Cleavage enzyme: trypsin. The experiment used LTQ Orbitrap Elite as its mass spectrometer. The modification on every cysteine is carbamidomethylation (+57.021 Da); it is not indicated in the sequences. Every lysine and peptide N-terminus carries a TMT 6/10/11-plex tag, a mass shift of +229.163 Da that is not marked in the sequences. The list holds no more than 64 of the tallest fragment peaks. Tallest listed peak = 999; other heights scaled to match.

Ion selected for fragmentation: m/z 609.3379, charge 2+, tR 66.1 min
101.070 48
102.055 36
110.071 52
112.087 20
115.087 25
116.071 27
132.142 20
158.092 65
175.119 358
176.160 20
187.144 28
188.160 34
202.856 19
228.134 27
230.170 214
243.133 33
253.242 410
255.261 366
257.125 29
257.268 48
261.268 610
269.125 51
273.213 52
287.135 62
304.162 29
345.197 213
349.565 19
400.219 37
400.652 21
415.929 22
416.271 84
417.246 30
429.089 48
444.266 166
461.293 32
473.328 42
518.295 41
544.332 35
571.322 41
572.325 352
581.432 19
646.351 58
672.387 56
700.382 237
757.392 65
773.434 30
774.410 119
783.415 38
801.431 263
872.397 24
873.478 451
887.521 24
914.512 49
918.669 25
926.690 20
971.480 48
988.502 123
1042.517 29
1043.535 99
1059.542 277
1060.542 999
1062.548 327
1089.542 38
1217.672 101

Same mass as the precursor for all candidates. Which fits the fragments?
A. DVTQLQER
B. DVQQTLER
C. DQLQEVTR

B.

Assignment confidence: high
Marked peaks: 175.119 is y1+, 304.162 is y2+, 417.246 is y3+, 518.295 is y4+, 646.351 is y5+, 774.410 is y6+, 873.478 is y7+, 345.197 is b1+, 444.266 is b2+, 572.325 is b3+, 700.382 is b4+, 801.431 is b5+, 914.512 is b6+, 158.092 is y1-NH3+, 287.135 is y2-NH3+, 400.219 is y3-NH3+, 783.415 is b5-H2O+, 416.271 is a2+, 544.332 is a3+, 672.387 is a4+, 773.434 is a5+, 1217.672 is prec+, 101.070 is imm. Q, 102.055 is imm. E, 112.087 is imm. R-NH3, 230.170 is tag ion